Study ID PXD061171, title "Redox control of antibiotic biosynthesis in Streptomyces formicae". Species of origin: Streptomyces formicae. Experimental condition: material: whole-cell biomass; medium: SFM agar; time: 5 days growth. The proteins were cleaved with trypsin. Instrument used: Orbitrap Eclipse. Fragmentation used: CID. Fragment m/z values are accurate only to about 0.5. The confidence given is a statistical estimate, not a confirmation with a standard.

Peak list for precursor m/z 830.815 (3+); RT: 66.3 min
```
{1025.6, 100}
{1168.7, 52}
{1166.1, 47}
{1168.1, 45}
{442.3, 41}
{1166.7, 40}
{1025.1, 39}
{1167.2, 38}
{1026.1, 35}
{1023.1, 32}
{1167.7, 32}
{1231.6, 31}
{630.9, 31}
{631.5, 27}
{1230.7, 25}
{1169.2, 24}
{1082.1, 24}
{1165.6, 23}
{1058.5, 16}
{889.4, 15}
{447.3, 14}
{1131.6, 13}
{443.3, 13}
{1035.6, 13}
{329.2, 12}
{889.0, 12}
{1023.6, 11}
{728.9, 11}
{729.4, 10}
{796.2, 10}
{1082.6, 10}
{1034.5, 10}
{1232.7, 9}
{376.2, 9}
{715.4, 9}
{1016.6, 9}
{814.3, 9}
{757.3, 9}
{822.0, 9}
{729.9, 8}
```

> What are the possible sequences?
(tmtpro)-AAPVANK(tmtpro)PVGYVSADIPGR
Confidence in the match: very high, 99%

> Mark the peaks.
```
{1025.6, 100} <b(15)++>
{1168.7, 52} <n/a>
{1166.1, 47} <n/a>
{1168.1, 45} <n/a>
{442.3, 41} <y(4)>
{1166.7, 40} <n/a>
{1025.1, 39} <n/a>
{1167.2, 38} <n/a>
{1026.1, 35} <n/a>
{1023.1, 32} <n/a>
{1167.7, 32} <n/a>
{1231.6, 31} <n/a>
{630.9, 31} <b(7)++>
{631.5, 27} <n/a>
{1230.7, 25} <y(12)>
{1169.2, 24} <n/a>
{1082.1, 24} <b(16)++>
{1165.6, 23} <n/a>
{1058.5, 16} <y(18)++>
{889.4, 15} <y(14)++>
{447.3, 14} <b(2)>
{1131.6, 13} <n/a>
{443.3, 13} <y(4) M+1>
{1035.6, 13} <n/a>
{329.2, 12} <y(3)>
{889.0, 12} <n/a>
{1023.6, 11} <n/a>
{728.9, 11} <b(9)++>
{729.4, 10} <n/a>
{796.2, 10} <n/a>
{1082.6, 10} <n/a>
{1034.5, 10} <y(10)>
{1232.7, 9} <n/a>
{376.2, 9} <b(1)>
{715.4, 9} <y(7)>
{1016.6, 9} <n/a>
{814.3, 9} <y(8)>
{757.3, 9} <n/a>
{822.0, 9} <n/a>
{729.9, 8} <n/a>
```

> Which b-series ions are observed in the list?
b1, b2, b7, b9, b15 and b16.

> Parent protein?
5'-nucleotidase (KY5_3801c, A0A291QAT5), residues 398 to 416.